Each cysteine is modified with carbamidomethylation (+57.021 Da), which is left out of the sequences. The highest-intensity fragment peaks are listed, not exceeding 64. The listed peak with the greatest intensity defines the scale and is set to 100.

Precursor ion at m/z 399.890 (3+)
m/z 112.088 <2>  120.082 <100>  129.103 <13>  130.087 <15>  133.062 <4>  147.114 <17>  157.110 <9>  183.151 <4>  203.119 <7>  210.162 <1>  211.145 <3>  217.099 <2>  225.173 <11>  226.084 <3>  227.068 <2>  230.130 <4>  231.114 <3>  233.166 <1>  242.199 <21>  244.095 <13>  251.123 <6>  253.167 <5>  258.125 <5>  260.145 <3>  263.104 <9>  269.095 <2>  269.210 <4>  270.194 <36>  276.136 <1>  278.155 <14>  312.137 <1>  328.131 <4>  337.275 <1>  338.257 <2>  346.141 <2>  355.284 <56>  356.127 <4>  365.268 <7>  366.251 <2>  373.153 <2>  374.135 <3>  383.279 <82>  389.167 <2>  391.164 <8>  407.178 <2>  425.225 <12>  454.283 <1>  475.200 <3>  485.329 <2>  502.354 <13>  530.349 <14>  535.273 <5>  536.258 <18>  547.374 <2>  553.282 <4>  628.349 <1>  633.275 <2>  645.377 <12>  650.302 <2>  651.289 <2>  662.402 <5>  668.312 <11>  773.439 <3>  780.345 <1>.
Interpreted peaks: 147.114 (y1), 278.155 (y2), 425.225 (y3), 553.282 (y4), 668.312 (y5), 270.194 (b2), 383.279 (b3), 530.349 (b4), 645.377 (b5), 773.439 (b6), 129.103 (y1-H2O), 130.087 (y1-NH3), 260.145 (y2-H2O), 535.273 (y4-H2O), 536.258 (y4-NH3), 650.302 (y5-H2O), 651.289 (y5-NH3), 253.167 (b2-NH3), 365.268 (b3-H2O), 366.251 (b3-NH3), 628.349 (b5-NH3), 242.199 (a2), 355.284 (a3), 502.354 (a4), 244.095 (internal-DQ), 263.104 (internal-FD), 276.136 (internal-QF), 391.164 (internal-FDQ), 407.178 (internal-QFM), 112.088 (R-NH3 immonium), 120.082 (F immonium)
Rank 1: RLLFDQFMK, firm, 99%
Calculated mass: 1196.6376 Da | Matched intensity: 82% | Backbone bonds with an ion: 7 of 8 | Protein's organism: Homo sapiens | Order not fixed by the main ion series: R1-L2

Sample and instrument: Species of origin: Homo sapiens. Fragmentation = HCD.